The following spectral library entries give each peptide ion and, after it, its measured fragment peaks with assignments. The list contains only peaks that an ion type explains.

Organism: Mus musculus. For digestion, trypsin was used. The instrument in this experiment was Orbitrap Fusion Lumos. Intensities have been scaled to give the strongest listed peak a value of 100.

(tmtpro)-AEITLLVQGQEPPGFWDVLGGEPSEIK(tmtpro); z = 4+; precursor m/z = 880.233
- <120.080, 14> "imm. F"
- <228.134, 12> "internal-VQ"
- <305.214, 14> "tag ion"
- <399.202, 12> "internal-PPGF"
- <451.320, 100> "y1"
- <505.293, 26> "b2"
- <564.404, 38> "y2"
- <603.256, 13> "internal-PGFWD"
- <618.378, 28> "b3"
- <693.446, 16> "y3"
- <700.309, 59> "internal-PPGFWD"
- <701.415, 48> "b4-H2O"
- <719.425, 63> "b4"
- <780.478, 25> "y4"
- <814.499, 60> "b5-H2O"
- <832.509, 99> "b5"
- <877.531, 99> "y5"
- <945.593, 80> "b6"
- <1044.661, 37> "b7"
- <1120.616, 20> "y8"
- <1486.842, 22> "b11"
- <2032.067, 25> "y16"
Confidence: 0.99

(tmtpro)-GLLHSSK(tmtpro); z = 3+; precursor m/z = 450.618
- <110.071, 100> "imm. H"
- <225.098, 5> "internal-HS"
- <305.214, 26> "tag ion"
- <362.235, 37> "b1"
- <372.719, 3> "y4-H2O 2+"
- <381.724, 3> "y4 2+"
- <447.325, 24> "a2"
- <475.319, 74> "b2"
- <538.351, 14> "y2"
- <560.408, 14> "a3"
- <588.403, 44> "b3"
- <625.383, 21> "y3"
- <762.442, 3> "y4"
Confidence: 0.99